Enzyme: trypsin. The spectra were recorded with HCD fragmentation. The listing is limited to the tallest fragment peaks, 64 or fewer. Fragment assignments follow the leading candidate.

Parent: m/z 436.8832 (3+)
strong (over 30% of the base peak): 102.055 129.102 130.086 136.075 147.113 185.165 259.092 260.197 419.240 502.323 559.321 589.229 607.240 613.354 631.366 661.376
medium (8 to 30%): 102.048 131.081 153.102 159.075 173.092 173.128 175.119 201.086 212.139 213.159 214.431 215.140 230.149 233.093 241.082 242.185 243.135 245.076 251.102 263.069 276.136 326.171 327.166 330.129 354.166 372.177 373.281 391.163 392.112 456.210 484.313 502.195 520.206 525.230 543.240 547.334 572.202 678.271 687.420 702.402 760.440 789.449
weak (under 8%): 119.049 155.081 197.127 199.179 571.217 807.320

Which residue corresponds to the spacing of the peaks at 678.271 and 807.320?
The two peaks differ by 129.049; this matches glutamate (E), residue mass 129.043.

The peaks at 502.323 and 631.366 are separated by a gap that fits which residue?
The spacing comes out at 129.043. That corresponds to glutamate (E), residue mass 129.043.

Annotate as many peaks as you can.
imm. E (102.06); y1-H2O (129.10); y1-NH3 (130.09); y1 (147.11); b2-CH4SO (212.14); y2-H2O (242.19); y2 (260.20); b2 (276.14); b3-CH4SO (327.17); int AEE (330.13); int EEL-H2O (354.17); int EEL (372.18); y3 (373.28); b3 (391.16); int M[Oxidation]DE (392.11); b4-CH4SO (456.21); y4-H2O (484.31); b4-H2O (502.20); y4 (502.32); b4 (520.21); b9++ (525.23); b5-CH4SO (543.24); b5-H2O (589.23); b5 (607.24); y5-H2O (613.35); y5 (631.37); b6 (678.27); y6 (702.40); b7 (807.32)

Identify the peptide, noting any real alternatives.
KM[Oxidation]DESAEELLK
Reliability: 99%
Competing matches: none in contention

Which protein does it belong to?
ATP synthase subunit alpha, chloroplastic (atpA, A0A891ZMQ0, Phaeocystis globosa), residues 481 to 491.

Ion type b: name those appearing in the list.
b2, b3, b4, b5, b6, b7 and b9.